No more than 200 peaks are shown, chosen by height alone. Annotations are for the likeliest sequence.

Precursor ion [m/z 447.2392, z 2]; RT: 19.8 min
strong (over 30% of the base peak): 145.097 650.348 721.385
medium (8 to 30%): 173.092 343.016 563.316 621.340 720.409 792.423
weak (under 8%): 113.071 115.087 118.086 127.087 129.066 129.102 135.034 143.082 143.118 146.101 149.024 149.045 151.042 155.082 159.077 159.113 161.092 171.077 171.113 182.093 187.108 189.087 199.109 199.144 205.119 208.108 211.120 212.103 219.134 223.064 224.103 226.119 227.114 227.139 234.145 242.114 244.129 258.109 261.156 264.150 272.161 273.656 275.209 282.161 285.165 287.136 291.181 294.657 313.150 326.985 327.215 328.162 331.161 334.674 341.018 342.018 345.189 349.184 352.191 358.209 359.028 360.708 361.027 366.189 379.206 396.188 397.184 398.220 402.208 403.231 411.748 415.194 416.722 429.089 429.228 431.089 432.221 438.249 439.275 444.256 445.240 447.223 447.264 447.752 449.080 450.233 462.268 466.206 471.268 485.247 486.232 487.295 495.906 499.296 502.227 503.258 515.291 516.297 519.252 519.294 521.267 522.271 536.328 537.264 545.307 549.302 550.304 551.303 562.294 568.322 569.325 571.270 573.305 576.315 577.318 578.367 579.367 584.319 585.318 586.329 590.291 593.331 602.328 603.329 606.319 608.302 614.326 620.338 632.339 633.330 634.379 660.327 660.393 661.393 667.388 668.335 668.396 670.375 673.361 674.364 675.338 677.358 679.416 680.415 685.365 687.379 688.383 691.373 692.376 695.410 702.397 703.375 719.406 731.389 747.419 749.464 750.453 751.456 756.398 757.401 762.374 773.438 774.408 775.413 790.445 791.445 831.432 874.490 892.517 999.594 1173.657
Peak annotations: int AA-CO at 115.087, int AA at 143.082, a2 at 145.097, a2 M+1 at 146.101, b2-H2O at 155.082, int AS at 159.077, int ST-CO at 161.092, int ST-H2O at 171.077, b2 at 173.092, int ST at 189.087, y2 at 219.134, b3-H2O at 226.119, b3 at 244.129, y5²⁺ at 282.161, b4-H2O at 313.150, b4 at 331.161, int TSR at 345.189, y7-H2O²⁺ at 352.191, y3-NH3 at 358.209, int STSR at 432.221, y4-H2O at 444.256, y4-NH3 at 445.240, y4 at 462.268, y5-H2O at 545.307, y5 at 563.316, y6-H2O at 632.339, y6 at 650.348, b7 at 675.338, y7-H2O at 703.375, y7 at 721.385, b8 at 762.374, y8-H2O at 774.408, y8 at 792.423
Hits:
- TAASTSRSL (99%)
Modified residues: none | Mass error: +2.7 ppm | Matched intensity: 63% | Cleavages seen: 7 of 8 | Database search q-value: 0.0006 | Taxon: Homo sapiens

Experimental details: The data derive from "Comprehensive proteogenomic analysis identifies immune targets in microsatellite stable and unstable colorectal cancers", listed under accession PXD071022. Organism: Homo sapiens. Experimental condition: material: primary tumor tissue (colon); clinical group: gastrointestinal stromal tumor; extract: HLA class I peptides (W6/32 immunoprecipitation). Note that the peptides were measured with no protease digestion. Recorded on Orbitrap Ascend.